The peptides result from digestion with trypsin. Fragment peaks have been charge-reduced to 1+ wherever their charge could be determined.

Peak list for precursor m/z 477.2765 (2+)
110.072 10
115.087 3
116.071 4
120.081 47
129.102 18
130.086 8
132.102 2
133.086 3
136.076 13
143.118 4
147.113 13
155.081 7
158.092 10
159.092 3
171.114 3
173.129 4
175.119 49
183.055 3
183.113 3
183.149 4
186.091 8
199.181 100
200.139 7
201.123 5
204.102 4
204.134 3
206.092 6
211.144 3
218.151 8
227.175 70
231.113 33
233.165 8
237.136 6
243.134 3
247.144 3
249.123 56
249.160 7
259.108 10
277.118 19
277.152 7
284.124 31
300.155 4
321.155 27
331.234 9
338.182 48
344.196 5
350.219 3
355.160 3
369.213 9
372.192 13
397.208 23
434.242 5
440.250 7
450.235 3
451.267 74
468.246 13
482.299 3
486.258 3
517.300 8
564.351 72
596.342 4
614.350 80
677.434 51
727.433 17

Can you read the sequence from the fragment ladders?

Precursor m/z 477.2765 at 2+ works out to 952.538 Da neutral mass.

y series read C-terminus first; origin at water plus a proton (19.018):
y1 175.119: +156.101 = R
y2 338.182: +163.063 = Y
y3 451.267: +113.085 = L/I
y4 564.351: +113.084 = L/I
y5 677.434: +113.083 = L/I
Subtract the last y ion from the whole peptide (MH+): 276.11 = a gap that could be E + F

Together the steps give {276.11}LLLYR, with each open stretch written as its mass. L is written for L/I.

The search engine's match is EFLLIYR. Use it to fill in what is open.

Gap 276.11 -> EF (276.111)
Calculated mass 952.538 Da; observed 952.538 Da.

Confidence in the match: fairly high, 85%
Other possibilities: EFLLLYR - very low, 15%
Identified fragments under the best match:
imm F 120.081
imm Y 136.076
y1-NH3 158.092
y1 175.119
internal LL-CO 199.181
internal LL 227.175
a2 249.123
internal IY-CO 249.160
b2-H2O 259.108
b2 277.118
internal IY 277.152
y2-NH3 321.155
y2 338.182
b3-H2O 372.192
y3-NH3 434.242
y3 451.267
y4 564.351
y5 677.434